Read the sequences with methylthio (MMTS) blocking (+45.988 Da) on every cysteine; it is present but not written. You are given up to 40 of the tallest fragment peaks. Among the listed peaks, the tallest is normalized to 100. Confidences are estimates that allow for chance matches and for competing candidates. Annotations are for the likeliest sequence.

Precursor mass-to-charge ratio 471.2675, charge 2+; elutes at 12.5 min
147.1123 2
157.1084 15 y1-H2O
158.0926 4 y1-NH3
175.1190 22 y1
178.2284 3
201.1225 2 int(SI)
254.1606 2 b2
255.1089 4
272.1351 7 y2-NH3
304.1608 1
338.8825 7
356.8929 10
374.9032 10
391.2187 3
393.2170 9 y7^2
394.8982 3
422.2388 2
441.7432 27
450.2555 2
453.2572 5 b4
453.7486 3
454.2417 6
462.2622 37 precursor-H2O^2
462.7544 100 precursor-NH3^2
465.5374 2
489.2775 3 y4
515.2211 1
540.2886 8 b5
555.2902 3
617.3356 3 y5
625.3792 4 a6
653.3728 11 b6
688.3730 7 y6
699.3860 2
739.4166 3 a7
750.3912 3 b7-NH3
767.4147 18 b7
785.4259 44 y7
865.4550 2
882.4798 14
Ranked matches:
  RPAQSINR | secure, 99%
Formula: C38H68N16O12; Monoisotopic mass: 940.5203 Da; Error: +0.2 ppm; Bond coverage: 7 of 7; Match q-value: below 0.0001; From protein: THO complex subunit 4 (Alyref, O08583); Observed mass: 940.520 Da

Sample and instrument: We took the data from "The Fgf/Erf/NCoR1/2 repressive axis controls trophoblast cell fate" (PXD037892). The analysed material came from Mus musculus. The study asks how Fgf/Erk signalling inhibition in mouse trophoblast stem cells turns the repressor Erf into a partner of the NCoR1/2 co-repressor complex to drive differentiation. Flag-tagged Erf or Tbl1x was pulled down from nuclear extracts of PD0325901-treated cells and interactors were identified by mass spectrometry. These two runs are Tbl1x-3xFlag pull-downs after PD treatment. The proteins were cleaved with trypsin. The data were collected using HCD fragmentation.